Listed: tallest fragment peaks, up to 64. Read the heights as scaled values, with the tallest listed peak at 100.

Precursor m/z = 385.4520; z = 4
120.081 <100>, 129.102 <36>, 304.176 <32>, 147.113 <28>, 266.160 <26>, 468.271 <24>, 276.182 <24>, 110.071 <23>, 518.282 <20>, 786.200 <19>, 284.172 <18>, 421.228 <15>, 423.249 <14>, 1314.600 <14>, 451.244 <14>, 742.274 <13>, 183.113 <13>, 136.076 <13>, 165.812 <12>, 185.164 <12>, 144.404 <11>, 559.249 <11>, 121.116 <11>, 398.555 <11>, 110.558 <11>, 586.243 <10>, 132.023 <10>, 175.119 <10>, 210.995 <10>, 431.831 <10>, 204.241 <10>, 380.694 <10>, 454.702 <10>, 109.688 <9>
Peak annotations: y1 147.11; y2 284.17; y3 421.23; y4 518.28; b2 304.18; b3 451.24; y1-H2O 129.10; y2-H2O 266.16; a2 276.18; a3 423.25; imm H 110.07; imm F 120.08
Peptide call: RFFQDEVVPHHK - very high
Modifications: none
Molecular formula: C71H103N21O18
Precursor error: -0.1 ppm
Organism: Sparus aurata
Residues the ladder does not order: R1-F2, Q4-V8

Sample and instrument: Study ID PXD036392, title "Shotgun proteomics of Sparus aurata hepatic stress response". Sample from Sparus aurata. Experimental condition: material: liver; trial: overcrowding; time: 54 days. Proteins were digested with trypsin. The mass spectrometer used for acquisition was Q Exactive.